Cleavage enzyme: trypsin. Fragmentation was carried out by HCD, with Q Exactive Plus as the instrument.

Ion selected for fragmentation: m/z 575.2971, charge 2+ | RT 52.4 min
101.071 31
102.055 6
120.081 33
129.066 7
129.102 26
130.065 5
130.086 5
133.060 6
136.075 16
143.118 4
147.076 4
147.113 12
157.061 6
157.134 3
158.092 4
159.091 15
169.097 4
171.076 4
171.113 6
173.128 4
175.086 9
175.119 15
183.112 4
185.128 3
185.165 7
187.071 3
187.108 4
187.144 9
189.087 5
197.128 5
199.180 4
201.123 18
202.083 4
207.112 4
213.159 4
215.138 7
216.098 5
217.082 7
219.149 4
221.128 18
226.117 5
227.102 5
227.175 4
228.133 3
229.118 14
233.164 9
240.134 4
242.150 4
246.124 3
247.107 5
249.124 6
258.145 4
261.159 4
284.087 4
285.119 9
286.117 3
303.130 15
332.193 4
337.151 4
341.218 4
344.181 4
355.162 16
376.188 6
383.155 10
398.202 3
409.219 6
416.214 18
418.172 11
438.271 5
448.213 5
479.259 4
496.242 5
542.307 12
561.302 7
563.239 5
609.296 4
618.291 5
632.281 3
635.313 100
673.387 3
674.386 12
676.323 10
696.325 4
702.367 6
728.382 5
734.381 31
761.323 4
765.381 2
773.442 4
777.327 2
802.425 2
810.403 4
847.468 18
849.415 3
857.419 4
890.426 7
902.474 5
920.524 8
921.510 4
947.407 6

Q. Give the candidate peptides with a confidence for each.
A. SSQLVPEFSR - 99%

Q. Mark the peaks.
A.
- y1, 175.119
- y3, 409.219
- y5, 635.313
- y6, 734.381
- y7, 847.468
- b3, 303.130
- b4, 416.214
- y1-NH3, 158.092
- y5-NH3, 618.291
- y8-H2O^2, 479.259
- b2-H2O, 157.061
- b3-H2O, 285.119
- b4-H2O, 398.202
- a2, 147.076
- QLV internal, 341.218
- QLVP internal, 438.271
- imm(Q), 101.071
- imm(E), 102.055
- imm(F), 120.081

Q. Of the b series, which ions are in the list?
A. b3 and b4.